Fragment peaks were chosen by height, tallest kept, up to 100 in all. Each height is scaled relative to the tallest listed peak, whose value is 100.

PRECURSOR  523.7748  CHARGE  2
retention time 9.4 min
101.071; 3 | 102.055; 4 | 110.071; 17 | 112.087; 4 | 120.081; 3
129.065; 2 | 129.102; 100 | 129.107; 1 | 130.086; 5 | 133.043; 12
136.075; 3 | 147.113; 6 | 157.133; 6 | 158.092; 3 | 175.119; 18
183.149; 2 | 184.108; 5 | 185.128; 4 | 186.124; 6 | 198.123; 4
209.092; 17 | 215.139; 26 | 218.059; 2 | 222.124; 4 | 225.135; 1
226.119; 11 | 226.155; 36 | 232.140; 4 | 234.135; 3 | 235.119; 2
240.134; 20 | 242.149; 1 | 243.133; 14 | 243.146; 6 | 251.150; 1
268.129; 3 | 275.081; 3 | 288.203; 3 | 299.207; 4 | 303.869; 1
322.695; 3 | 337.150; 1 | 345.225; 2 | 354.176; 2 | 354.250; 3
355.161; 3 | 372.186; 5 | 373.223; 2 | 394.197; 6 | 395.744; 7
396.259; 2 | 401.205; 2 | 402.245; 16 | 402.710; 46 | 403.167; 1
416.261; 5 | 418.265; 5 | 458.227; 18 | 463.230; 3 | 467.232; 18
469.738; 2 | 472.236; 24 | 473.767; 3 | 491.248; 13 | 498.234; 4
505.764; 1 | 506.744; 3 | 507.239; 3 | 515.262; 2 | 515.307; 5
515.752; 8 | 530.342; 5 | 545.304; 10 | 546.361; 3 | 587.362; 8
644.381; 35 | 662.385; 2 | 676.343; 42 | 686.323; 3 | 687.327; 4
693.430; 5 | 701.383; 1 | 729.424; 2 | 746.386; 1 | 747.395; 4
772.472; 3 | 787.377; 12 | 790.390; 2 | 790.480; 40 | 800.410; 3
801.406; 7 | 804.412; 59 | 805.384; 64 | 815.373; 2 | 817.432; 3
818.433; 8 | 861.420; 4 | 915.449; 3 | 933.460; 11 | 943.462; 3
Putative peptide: LEC[+57.0215]GGKGLGR [99%]
Formula: C42H75N15O14S
Calculated mass: 1045.5339 Da
Explained intensity: 35%
Backbone bonds with an ion: 9 of 9
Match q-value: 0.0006
Species: Homo sapiens
Observed mass: 1045.535 Da
Order not shown by the fragments: none
Matched peaks: [(102.055, "imm(E)"), (112.087, "imm(R-NH3)"), (133.043, "imm(C(cam))"), (158.092, "y1-NH3"), (175.119, "y1"), (215.139, "a2"), (232.140, "y2"), (243.133, "b2"), (243.146, "internal GGK"), (275.081, "internal C[+57.0215]GG"), (299.207, "internal KGL"), (322.695, "y7++"), (345.225, "y3"), (394.197, "y8-NH3++"), (402.245, "y4"), (402.710, "y8++"), (403.167, "b3"), (458.227, "y9-H2O++"), (467.232, "y9++"), (515.262, "p-NH3++"), (530.342, "y5"), (587.362, "y6"), (644.381, "y7"), (804.412, "y8"), (915.449, "y9-H2O"), (933.460, "y9")]
Likely also present: EKPFKTGLK/2 at m/z 524.31, with y1 147.113, y4 418.265, y5 546.361, y6 693.430, y7 790.480

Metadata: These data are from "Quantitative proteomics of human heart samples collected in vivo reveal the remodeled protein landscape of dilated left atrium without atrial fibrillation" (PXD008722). Species of origin: Homo sapiens. Proteolytic enzyme: trypsin. The instrument was Q Exactive, and the fragmentation method was HCD.